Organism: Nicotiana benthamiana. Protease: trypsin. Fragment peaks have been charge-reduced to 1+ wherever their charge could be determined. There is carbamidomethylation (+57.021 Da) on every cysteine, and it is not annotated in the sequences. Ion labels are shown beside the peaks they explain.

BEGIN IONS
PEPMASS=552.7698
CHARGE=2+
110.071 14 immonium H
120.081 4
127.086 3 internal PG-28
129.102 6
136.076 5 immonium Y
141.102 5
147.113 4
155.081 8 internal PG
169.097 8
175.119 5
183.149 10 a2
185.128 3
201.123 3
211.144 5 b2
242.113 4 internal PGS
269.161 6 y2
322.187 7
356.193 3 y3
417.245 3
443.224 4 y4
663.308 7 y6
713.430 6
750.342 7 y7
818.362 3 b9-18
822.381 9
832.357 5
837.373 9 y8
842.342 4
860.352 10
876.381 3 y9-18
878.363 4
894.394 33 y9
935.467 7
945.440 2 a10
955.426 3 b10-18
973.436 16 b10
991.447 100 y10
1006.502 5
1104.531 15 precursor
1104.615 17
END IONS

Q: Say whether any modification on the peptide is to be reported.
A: Negative.

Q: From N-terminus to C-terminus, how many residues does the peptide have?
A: Length: 11 residues.

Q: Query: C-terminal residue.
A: That is leucine or isoleucine (L/I).

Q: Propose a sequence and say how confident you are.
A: LPGSSGYSSHL [99%]

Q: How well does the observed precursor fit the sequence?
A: From the calculated m/z, 552.7696, an error of +0.3 ppm follows.

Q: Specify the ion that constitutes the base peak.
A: The signal at m/z 991.447 corresponds to y10, namely the last 10 residues (PGSSGYSSHL), charge 1+.

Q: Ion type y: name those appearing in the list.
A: y2, y3, y4, y6, y7, y8, y9 and y10.

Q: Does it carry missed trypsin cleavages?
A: No.